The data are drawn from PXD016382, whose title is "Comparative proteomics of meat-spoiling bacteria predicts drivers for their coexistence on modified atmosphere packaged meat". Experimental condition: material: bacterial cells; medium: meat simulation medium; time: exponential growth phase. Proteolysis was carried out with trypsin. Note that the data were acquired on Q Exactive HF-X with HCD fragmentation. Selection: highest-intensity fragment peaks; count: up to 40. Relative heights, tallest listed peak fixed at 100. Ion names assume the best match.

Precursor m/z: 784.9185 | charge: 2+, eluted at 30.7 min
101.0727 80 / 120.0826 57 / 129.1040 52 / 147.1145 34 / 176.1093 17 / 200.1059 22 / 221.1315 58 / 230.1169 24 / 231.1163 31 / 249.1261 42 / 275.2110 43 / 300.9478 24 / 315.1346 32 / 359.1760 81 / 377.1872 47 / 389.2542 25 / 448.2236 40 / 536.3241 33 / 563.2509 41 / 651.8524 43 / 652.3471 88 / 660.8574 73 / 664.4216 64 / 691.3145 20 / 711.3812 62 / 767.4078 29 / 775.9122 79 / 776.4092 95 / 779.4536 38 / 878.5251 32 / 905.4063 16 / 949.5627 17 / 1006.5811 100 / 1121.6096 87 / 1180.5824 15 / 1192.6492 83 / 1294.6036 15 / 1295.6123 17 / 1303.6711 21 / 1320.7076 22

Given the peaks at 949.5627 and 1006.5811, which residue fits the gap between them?
The spacing of 57.0184 matches glycine (G), whose residue mass is 57.0215.

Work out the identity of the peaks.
{"y1 +K": 147.1145, "y2 +K": 275.2110, "y3 +N": 389.2542, "y4 +F": 536.3241, "y5 +K": 664.4216, "y6 +D": 779.4536, "y7 +V": 878.5251, "y8 +A": 949.5627, "y9 +G": 1006.5811, "y10 +D": 1121.6096, "y11 +A": 1192.6492, "y12 +Q": 1320.7076, "y12++": 660.8574, "y13++ +T": 711.3812, "b2 +FT": 249.1261, "b3 +Q": 377.1872, "b4 +A": 448.2236, "b5 +D": 563.2509, "b7 +GA": 691.3145, "b9 +VD": 905.4063, "b11 +KF": 1180.5824, "y1-H2O": 129.1040, "y12-NH3": 1303.6711, "y12-H2O++": 651.8524, "y12-NH3++": 652.3471, "b2-H2O": 231.1163, "b3-H2O": 359.1760, "a2": 221.1315, "prec-H2O++": 775.9122, "prec-NH3++": 776.4092, "internal-QA": 200.1059, "internal-TQ": 230.1169, "internal-QAD": 315.1346, "Q immonium": 101.0727, "F immonium": 120.0826}

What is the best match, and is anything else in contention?
FTQADGAVDKFNKK
How sure: near certain
Other contenders: nothing close

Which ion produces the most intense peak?
Identity of m/z 1006.5811: y9 - the last 9 residues (GAVDKFNKK), charge 1+.

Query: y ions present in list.
y1, y2, y3, y4, y5, y6, y7, y8, y9, y10, y11, y12 and y13.

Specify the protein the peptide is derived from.
Large ribosomal subunit protein bL31B (rpmE2, A0AB35FXY5, Leuconostoc gelidum), residues 63 to 76; it is shared, with other genes numbering 1.